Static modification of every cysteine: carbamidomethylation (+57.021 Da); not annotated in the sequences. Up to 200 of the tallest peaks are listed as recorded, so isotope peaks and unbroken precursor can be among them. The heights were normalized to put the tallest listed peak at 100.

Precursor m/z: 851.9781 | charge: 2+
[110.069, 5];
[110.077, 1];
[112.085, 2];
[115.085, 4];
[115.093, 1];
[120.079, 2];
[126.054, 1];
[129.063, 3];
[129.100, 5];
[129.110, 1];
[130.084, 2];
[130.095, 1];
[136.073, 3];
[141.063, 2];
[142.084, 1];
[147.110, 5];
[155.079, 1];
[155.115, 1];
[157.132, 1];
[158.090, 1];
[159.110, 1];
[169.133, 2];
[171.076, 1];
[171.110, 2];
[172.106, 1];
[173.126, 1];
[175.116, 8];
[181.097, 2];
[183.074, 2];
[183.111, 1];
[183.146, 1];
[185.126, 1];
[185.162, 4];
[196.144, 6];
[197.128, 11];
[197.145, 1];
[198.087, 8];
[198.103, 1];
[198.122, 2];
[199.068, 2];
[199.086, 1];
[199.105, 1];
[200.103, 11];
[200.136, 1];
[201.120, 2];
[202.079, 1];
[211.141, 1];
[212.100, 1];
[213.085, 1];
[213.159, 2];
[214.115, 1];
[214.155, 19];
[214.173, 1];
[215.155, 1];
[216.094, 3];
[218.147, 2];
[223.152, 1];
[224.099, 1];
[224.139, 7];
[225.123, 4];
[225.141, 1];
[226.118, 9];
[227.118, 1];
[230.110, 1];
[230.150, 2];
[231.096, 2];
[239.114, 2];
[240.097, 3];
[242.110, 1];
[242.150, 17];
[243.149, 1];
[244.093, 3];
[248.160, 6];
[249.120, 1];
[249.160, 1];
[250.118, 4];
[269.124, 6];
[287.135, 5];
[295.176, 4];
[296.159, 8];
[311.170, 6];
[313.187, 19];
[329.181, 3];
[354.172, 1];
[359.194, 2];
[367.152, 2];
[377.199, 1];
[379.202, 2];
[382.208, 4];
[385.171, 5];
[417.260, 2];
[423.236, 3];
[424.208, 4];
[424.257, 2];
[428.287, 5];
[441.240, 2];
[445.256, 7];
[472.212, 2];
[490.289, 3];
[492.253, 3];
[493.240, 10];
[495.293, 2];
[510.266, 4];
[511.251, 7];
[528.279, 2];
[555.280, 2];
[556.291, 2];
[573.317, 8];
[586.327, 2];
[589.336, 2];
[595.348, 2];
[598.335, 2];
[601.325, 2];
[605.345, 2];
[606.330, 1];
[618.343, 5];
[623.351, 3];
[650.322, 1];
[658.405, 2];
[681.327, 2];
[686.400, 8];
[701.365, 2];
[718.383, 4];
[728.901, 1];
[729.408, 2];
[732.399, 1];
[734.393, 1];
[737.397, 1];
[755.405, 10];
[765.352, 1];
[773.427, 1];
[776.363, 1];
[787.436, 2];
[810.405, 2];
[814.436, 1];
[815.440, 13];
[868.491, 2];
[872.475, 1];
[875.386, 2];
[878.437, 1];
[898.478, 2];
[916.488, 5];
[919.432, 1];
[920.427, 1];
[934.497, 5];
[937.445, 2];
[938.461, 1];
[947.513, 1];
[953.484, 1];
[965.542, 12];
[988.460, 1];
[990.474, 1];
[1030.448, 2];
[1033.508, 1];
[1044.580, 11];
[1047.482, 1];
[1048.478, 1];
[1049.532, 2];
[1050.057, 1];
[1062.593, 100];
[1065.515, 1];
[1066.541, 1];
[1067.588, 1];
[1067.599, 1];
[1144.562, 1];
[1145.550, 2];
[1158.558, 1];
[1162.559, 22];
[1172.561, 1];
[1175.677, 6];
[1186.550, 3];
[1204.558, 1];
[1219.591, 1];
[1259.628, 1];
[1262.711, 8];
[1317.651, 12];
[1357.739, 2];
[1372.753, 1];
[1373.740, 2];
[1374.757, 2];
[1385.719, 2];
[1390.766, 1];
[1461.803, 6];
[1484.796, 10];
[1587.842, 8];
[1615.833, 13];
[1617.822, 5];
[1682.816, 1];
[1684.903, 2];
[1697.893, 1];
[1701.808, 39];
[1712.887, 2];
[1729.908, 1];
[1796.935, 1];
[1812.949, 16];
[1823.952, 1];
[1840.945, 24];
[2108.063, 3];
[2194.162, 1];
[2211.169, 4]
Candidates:
* QLAQSLPPLHQLETK | 99%
Mods: none
Calculated monoisotopic mass: 1701.9414 Da
Precursor error: +0.2 ppm
Backbone bonds with an ion: 13 of 14
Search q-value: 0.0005
Order not fixed by the main ion series: Q1-L2
Annotation: 1062.593 (y9), 313.187 (b3), 214.155 (a2), 242.150 (b2), 965.542 (y8), 1044.580 (y9-H2O), 200.103 (int AQ), 755.405 (y6), 296.159 (b3-NH3), 1262.711 (y11), 686.400 (int PPLHQL), 573.317 (int PPLHQ), 224.139 (b2-H2O), 445.256 (int PPLH), 511.251 (b5-NH3), 311.170 (int QSL-H2O), 248.160 (y2), 269.124 (int AQS-H2O), 1175.677 (y10), 1461.803 (y13), 110.069 (imm(H)), 287.135 (int AQS), 618.343 (y5), 147.110 (y1), 510.266 (b5-H2O), 295.176 (b3-H2O), 225.123 (b2-NH3), 718.383 (int PLHQLE), 329.181 (int QSL), 423.236 (b4-H2O), 490.289 (y4), 623.351 (b6-H2O), 1373.740 (y12-NH3), 528.279 (b5), 868.491 (y7), 130.084 (y1-NH3), 359.194 (y3-H2O), 230.150 (y2-H2O), 231.096 (int ET), 598.335 (b11-H2O(2+)), 377.199 (y3), 1067.599 (b10-H2O), 737.397 (y6-H2O), 1372.753 (y12-H2O), 225.141 (b2-H2O 13C), 1390.766 (y12), 172.106 (int AQ-CO)

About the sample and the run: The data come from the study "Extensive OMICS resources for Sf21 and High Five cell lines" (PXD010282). Species listed for the study: Spodoptera frugiperda and Trichoplusia ni. The sample: strain: Sf21; material: cells; extract: tryptic peptides, high pH reversed-phase prefractionated; method: MaxQuant Andromeda peak list, HCD FTMS. The proteins underwent trypsin digestion. Peaks come from MaxQuant's processed lists, in which most multiply charged fragments are given as 1+.